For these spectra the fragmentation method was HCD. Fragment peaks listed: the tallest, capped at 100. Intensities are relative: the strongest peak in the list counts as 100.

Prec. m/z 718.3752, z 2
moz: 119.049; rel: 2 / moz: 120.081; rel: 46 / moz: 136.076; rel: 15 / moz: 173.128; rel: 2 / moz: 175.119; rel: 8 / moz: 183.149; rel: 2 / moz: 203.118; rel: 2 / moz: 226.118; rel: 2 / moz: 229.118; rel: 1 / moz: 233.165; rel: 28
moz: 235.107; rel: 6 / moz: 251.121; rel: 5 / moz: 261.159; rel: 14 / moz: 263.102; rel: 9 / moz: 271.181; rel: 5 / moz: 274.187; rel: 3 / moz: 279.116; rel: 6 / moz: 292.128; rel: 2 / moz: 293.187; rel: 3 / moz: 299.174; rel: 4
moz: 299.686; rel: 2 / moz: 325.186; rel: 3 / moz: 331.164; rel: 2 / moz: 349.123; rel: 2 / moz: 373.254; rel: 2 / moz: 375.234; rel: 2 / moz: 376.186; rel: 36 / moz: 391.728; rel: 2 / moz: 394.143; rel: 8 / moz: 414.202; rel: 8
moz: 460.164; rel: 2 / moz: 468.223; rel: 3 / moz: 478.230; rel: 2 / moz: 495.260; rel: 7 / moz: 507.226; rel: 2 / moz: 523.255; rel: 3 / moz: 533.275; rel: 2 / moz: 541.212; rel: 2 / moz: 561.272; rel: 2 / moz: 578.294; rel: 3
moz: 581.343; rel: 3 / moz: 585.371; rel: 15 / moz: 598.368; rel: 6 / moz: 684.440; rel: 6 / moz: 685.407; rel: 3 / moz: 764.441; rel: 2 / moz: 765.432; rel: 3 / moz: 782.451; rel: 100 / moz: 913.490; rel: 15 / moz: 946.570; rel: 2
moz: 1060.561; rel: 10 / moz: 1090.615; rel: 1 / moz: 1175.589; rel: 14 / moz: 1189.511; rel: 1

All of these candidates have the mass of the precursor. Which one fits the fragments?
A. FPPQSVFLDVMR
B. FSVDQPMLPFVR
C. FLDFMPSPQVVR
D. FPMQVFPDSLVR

It is C, FLDFMPSPQVVR. Count of matched b and y ions: 1 for A, 3 for B, 12 for C and 3 for D.

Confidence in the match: firm, 99%
Peak assignments:
y1 175.12
y2 274.19
y3 373.25
y5 598.37
y7 782.45
y7^2+ 391.73
y8 913.49
y9 1060.56
y10 1175.59
b2 261.16
b3 376.19
b4 523.26
y5-17 581.34
y7-18 764.44
y7-17 765.43
a2 233.17
a4 495.26
internal-PQ 226.12
internal-LD 229.12
internal-DF-28 235.11
internal-FM-28 251.12
internal-DF 263.10
internal-FM 279.12
internal-PQV 325.19
internal-DFM 394.14
internal-LDFM 507.23
F immonium 120.08
Probable co-eluting peptide: LSYQNDPPFGSYVVPITVR, 3+, precursor 718.04. Ions: y3 375.23, y5 585.37, y6 684.44, y8 946.57